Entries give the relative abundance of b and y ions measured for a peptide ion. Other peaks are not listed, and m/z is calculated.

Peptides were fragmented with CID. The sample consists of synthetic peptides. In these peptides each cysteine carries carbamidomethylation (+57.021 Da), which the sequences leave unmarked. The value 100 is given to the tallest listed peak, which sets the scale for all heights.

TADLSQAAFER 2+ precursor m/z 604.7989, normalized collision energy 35
808.395;100 <y7>
451.230;73 <y3>
522.267;58 <y4>
1036.506;53 <y9>
593.304;50 <y5>
721.363;46 <y6>
288.119;37 <b3>
758.368;32 <b8>
687.331;25 <b7>
401.203;24 <b4>
518.757;22 <y9²⁺>
304.162;19 <y2>
921.479;17 <y8>
905.436;16 <b9>
488.235;15 <b5>
1034.479;11 <b10>
616.294;11 <b6>
175.119;3 <y1>
554.275;2 <y10²⁺>
173.092;2 <b2>
404.701;2 <y7²⁺>
461.243;2 <y8²⁺>
1107.543;1 <y10>

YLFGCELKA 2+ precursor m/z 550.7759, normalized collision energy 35
824.397;100 <y7>
277.155;30 <b2>
883.402;28 <b7>
677.329;25 <y6>
412.702;10 <y7²⁺>
506.252;7 <b8²⁺>
424.223;6 <b3>
218.150;6 <y2>
770.318;4 <b6>
620.307;3 <y5>
331.234;3 <y3>
641.275;3 <b5>
937.481;3 <y8>
460.277;2 <y4>
469.244;1 <y8²⁺>
481.245;1 <b4>
1011.497;1 <b8>
310.657;1 <y5²⁺>
339.168;1 <y6²⁺>

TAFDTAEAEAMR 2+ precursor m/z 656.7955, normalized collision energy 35
570.753;100 <y10²⁺>
706.319;52 <y6>
577.276;42 <y5>
777.356;41 <y7>
993.431;39 <y9>
1140.499;36 <y10>
878.404;31 <y8>
506.239;27 <y4>
377.197;25 <y3>
536.235;20 <b5>
607.272;17 <b6>
936.395;16 <b9>
736.315;15 <b7>
435.187;14 <b4>
807.352;12 <b8>
1138.472;10 <b11>
306.159;9 <y2>
1007.432;8 <b10>
320.160;7 <b3>
497.219;5 <y9²⁺>
606.272;4 <y11²⁺>
389.182;2 <y7²⁺>

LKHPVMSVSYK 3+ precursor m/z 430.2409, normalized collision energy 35
714.349;100 <y6>
288.187;63 <b5²⁺>
455.739;62 <y8²⁺>
583.309;47 <y5>
397.208;27 <y3>
397.223;27 <b7²⁺>
588.316;27 <y10²⁺>
524.268;27 <y9²⁺>
353.707;26 <b6²⁺>
379.245;25 <b3>
490.273;17 <b9²⁺>
496.277;15 <y4>
571.805;12 <b10²⁺>
357.678;12 <y6²⁺>
242.186;11 <b2>
575.366;10 <b5>
446.757;7 <b8²⁺>
910.470;6 <y8>
147.113;5 <y1>
476.298;4 <b4>
310.176;4 <y2>
813.417;4 <y7>
292.158;3 <y5²⁺>
793.439;2 <b7>
248.642;2 <y4²⁺>
706.407;2 <b6>
199.108;2 <y3²⁺>
238.653;1 <b4²⁺>
407.212;1 <y7²⁺>
892.507;1 <b8>
979.539;1 <b9>
190.126;1 <b3²⁺>
1047.529;1 <y9>

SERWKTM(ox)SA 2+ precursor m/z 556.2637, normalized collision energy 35
687.357;100 <b5>
511.740;61 <b8²⁺>
448.226;52 <y7²⁺>
373.183;26 <b3>
468.224;24 <b7²⁺>
425.170;22 <y4>
788.405;15 <b6>
739.344;13 <y6>
324.122;7 <y3>
217.082;5 <b2>
394.706;4 <b6²⁺>
177.087;4 <y2>
895.445;4 <y7>
559.262;3 <b4>
935.440;2 <b7>
370.176;1 <y6²⁺>
277.136;1 <y5²⁺>
344.182;1 <b5²⁺>
280.135;1 <b4²⁺>